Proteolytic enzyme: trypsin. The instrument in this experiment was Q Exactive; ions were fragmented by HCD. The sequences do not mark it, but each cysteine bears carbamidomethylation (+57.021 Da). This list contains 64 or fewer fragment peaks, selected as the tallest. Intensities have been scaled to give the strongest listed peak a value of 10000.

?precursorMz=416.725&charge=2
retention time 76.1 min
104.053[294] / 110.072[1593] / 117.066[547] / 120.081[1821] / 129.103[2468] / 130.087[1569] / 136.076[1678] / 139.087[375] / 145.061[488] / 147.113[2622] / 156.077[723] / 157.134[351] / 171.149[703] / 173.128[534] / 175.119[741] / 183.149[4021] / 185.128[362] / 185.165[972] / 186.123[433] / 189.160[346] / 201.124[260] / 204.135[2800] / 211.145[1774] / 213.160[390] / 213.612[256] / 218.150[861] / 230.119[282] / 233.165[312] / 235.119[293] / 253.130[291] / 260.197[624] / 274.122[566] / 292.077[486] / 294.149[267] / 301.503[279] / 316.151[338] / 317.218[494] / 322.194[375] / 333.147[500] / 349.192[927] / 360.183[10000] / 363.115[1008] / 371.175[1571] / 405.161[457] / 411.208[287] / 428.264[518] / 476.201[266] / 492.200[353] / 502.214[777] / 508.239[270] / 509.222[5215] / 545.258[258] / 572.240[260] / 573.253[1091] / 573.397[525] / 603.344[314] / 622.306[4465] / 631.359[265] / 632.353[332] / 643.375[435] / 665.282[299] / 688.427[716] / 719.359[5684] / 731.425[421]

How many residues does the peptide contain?
Residues: 7.

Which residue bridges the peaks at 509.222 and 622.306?
Gap of 113.084 observed, consistent with residue mass 113.084 for leucine or isoleucine (L/I).

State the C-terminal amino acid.
K, lysine.

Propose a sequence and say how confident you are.
LPICMAK (secure)

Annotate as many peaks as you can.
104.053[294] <Imm-M> / 110.072[1593] <?> / 117.066[547] <?> / 120.081[1821] <?> / 129.103[2468] <y1-H2O> / 130.087[1569] <y1-NH3> / 136.076[1678] <?> / 139.087[375] <?> / 145.061[488] <?> / 147.113[2622] <y1> / 156.077[723] <?> / 157.134[351] <?> / 171.149[703] <?> / 173.128[534] <?> / 175.119[741] <?> / 183.149[4021] <a2> / 185.128[362] <?> / 185.165[972] <?> / 186.123[433] <?> / 189.160[346] <?> / 201.124[260] <y2-NH3> / 204.135[2800] <?> / 211.145[1774] <b2> / 213.160[390] <?> / 213.612[256] <?> / 218.150[861] <y2> / 230.119[282] <?> / 233.165[312] <?> / 235.119[293] <?> / 253.130[291] <?> / 260.197[624] <?> / 274.122[566] <internal IC> / 292.077[486] <internal CM> / 294.149[267] <?> / 301.503[279] <?> / 316.151[338] <?> / 317.218[494] <?> / 322.194[375] <?> / 333.147[500] <?> / 349.192[927] <y3> / 360.183[10000] <y6(2+)> / 363.115[1008] <internal CMA> / 371.175[1571] <internal PIC> / 405.161[457] <internal ICM> / 411.208[287] <?> / 428.264[518] <?> / 476.201[266] <internal ICMA> / 492.200[353] <y4-NH3> / 502.214[777] <internal PICM> / 508.239[270] <?> / 509.222[5215] <y4> / 545.258[258] <?> / 572.240[260] <?> / 573.253[1091] <internal PICMA> / 573.397[525] <?> / 603.344[314] <?> / 622.306[4465] <y5> / 631.359[265] <?> / 632.353[332] <?> / 643.375[435] <?> / 665.282[299] <?> / 688.427[716] <?> / 719.359[5684] <y6> / 731.425[421] <?>

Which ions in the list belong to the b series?
b2.

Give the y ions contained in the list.
y1, y2, y3, y4, y5 and y6.

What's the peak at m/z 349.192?
The peak at m/z 349.192 comes from y3, that is, the last 3 residues (MAK), charge 1+.